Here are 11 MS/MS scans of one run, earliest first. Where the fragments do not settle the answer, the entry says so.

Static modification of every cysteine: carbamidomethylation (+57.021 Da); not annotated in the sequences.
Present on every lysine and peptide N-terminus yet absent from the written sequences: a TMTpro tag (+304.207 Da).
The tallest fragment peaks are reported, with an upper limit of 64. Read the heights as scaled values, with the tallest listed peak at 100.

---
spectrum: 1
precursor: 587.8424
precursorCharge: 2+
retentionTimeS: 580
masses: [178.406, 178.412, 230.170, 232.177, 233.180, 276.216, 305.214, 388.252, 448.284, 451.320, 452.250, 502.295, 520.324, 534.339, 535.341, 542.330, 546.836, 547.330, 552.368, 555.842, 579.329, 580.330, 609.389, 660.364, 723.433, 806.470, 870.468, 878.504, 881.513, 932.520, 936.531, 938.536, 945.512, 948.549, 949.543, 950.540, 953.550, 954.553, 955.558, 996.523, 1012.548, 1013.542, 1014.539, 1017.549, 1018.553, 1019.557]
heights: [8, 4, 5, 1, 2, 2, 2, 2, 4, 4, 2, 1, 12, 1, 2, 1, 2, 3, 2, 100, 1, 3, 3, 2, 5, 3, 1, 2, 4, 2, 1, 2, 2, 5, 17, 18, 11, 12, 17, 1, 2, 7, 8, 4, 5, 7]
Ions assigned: -
Leading candidate: unknown

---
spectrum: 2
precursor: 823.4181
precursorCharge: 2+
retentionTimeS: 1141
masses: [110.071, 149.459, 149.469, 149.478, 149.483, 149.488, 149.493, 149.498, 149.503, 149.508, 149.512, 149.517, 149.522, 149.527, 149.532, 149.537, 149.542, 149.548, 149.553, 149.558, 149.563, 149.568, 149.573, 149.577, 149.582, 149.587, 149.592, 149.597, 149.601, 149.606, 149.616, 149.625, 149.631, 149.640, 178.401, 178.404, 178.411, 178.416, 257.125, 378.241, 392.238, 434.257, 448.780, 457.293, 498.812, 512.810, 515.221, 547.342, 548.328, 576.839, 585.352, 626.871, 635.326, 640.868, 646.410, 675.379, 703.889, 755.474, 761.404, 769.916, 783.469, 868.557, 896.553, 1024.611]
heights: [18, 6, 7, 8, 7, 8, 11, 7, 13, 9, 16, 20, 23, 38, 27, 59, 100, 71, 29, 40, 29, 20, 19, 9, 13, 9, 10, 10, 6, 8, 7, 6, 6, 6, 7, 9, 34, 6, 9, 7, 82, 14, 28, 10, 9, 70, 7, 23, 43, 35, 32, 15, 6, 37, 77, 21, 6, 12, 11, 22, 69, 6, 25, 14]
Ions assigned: -
Leading candidate: no confident match

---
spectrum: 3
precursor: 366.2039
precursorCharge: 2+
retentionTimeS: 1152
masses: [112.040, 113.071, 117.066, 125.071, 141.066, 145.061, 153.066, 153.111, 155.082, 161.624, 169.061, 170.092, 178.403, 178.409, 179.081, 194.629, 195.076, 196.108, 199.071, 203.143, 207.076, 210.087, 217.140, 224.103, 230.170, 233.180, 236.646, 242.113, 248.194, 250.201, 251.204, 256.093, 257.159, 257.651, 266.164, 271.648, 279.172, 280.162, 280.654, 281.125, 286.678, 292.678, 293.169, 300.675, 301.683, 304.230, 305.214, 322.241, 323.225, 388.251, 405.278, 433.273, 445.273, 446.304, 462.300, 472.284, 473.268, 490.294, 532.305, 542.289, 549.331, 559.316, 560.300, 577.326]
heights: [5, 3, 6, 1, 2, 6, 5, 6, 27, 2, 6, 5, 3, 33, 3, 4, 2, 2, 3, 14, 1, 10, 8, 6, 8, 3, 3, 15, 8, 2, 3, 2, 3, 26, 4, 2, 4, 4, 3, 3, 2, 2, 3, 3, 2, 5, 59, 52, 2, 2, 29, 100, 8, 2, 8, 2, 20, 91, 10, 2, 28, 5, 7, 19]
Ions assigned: -
Leading candidate: no reliable match

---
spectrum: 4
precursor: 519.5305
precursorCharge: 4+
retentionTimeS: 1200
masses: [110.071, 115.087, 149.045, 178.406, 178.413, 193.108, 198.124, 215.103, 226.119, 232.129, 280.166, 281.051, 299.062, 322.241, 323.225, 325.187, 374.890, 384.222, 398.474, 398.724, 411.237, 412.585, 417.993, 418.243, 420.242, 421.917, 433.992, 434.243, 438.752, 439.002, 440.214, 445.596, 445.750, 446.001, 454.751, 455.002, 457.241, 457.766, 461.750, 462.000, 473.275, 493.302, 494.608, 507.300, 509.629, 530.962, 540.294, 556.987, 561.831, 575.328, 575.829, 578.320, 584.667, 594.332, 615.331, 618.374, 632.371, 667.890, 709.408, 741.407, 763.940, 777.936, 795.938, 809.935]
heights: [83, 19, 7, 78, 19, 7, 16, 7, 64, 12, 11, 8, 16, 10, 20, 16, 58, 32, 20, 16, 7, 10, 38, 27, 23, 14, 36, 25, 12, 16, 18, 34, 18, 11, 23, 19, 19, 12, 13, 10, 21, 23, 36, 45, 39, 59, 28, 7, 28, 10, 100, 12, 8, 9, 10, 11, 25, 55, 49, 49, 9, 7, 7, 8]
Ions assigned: -
Leading candidate: no peptide assigned

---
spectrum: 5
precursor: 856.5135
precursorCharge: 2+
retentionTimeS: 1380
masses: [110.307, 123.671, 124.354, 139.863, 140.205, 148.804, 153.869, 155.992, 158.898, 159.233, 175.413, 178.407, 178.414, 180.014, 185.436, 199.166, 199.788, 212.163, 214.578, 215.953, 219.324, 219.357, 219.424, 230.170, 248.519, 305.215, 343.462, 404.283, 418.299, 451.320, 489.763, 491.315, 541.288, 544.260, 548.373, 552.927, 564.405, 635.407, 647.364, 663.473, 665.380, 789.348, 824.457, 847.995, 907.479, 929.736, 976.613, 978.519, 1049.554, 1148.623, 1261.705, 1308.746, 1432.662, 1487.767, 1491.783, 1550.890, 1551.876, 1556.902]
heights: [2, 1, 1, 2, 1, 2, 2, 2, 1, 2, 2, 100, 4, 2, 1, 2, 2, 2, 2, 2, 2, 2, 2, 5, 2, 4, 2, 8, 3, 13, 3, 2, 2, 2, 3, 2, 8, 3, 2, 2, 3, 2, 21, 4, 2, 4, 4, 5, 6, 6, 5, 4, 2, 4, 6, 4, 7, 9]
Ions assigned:
intact tag: 305.215
b1: 404.283
y1: 451.320
b2: 491.315
y2: 564.405
b4-H2O: 647.364
y3: 663.473
b4: 665.380
precursor-NH3 2+: 847.995
b7: 907.479
y7: 976.613
b8: 978.519
b9: 1049.554
b10: 1148.623
b11: 1261.705
y11: 1308.746
Leading candidate: VSSSAGNAAVIK
Conf.: almost certain
Monoisotopic mass: 1711.0125 Da | Precursor mass error: -0.0 ppm | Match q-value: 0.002

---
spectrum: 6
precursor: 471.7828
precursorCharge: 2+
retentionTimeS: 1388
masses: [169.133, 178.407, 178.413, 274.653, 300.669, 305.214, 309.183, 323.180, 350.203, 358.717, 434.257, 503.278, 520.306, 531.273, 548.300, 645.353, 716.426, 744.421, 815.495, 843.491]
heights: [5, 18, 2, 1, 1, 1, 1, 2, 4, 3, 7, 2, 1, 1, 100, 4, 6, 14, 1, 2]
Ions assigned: -
Leading candidate: unknown

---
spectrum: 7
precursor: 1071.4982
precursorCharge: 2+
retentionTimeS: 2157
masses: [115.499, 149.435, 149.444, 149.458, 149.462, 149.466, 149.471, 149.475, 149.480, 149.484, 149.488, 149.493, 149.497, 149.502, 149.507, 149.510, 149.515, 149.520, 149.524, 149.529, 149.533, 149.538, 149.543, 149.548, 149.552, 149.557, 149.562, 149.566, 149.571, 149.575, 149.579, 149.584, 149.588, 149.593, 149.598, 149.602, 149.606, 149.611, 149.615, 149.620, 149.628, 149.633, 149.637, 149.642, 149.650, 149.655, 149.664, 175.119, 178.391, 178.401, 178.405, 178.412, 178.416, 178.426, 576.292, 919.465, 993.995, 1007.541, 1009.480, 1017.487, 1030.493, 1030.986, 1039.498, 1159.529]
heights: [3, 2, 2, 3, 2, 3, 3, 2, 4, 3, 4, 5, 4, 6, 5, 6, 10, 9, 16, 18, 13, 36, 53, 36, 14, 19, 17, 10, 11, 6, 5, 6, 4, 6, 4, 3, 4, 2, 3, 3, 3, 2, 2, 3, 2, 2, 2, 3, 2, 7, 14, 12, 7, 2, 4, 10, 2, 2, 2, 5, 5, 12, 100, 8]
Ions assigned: -
Leading candidate: not identified

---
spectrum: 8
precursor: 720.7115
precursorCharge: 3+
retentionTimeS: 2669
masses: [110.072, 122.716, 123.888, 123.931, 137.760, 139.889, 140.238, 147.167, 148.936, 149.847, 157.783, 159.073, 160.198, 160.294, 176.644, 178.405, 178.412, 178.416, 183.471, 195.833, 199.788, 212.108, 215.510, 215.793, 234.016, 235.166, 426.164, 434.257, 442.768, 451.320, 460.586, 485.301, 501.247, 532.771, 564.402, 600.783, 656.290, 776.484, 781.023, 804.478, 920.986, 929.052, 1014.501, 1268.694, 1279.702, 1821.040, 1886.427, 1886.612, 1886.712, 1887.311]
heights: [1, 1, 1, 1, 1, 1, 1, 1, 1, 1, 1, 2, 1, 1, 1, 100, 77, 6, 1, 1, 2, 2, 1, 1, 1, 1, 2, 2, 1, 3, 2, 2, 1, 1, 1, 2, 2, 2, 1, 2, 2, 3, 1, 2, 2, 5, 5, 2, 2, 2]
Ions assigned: -
Leading candidate: unknown

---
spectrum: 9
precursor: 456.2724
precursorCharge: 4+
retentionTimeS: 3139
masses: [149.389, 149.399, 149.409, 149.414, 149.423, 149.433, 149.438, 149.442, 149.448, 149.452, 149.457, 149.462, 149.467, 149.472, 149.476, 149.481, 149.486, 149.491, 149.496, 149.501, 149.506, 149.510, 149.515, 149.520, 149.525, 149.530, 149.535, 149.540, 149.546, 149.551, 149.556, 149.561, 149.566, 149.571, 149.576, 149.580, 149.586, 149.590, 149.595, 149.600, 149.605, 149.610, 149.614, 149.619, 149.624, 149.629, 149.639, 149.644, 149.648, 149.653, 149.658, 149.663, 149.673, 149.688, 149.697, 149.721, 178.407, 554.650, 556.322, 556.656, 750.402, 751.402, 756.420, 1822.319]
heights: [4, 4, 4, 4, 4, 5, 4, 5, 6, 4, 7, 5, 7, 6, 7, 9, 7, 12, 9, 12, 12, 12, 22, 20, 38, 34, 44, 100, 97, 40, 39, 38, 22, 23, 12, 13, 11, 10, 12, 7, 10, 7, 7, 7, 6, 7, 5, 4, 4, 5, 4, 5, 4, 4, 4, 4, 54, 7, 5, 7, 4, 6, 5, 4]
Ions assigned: -
Leading candidate: unknown

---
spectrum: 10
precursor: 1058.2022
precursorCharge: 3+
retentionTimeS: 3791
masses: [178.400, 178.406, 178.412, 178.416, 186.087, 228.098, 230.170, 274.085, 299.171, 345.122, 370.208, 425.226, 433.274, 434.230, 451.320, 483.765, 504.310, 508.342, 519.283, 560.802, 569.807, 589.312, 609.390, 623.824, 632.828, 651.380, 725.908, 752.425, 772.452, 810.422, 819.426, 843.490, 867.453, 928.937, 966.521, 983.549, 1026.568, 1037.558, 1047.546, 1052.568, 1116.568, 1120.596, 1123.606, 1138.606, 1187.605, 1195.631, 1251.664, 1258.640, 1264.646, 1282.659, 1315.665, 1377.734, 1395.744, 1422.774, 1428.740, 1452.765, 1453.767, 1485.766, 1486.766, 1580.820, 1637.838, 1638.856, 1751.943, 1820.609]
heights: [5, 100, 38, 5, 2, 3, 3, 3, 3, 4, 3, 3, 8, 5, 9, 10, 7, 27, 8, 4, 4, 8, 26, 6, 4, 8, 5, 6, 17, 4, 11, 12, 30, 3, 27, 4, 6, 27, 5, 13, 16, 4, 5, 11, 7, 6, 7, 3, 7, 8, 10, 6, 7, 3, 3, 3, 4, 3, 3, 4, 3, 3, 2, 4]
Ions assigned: -
Leading candidate: none found

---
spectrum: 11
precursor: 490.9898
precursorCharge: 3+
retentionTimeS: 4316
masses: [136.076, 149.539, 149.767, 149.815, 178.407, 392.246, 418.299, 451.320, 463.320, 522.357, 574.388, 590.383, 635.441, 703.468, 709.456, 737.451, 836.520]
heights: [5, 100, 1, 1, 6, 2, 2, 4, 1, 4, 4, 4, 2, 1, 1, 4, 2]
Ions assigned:
immonium Y: 136.076
b1: 418.299
y1: 451.320
y2: 522.357
b3: 574.388
y3: 635.441
a4: 709.456
b4: 737.451
b5: 836.520
Leading candidate: IVGYVLAK
Conf.: highly likely
Monoisotopic mass: 1469.9467 Da | Precursor mass error: +0.6 ppm | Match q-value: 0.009

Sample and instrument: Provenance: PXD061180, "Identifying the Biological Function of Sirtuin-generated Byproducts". Biological source: Homo sapiens. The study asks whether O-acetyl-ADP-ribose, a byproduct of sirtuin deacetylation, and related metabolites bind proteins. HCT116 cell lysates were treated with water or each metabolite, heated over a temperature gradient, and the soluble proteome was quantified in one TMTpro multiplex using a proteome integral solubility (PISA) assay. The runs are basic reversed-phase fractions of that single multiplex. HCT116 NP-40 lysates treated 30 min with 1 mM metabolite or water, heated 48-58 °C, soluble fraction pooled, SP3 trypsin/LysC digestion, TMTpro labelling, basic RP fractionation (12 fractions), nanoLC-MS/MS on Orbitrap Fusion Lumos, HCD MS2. Conditions of this sample: strain: HCT116; material: cell lysate; extract: soluble fraction after 48-58 °C heat gradient; multiplexed treatments: water control, O-acetyl-ADP-ribose, ADP-ribose, nicotinamide, NAD, AMP (1 mM each). Digestion of the proteins employed trypsin. The instrument in this experiment was Orbitrap Fusion Lumos; ions were fragmented by HCD.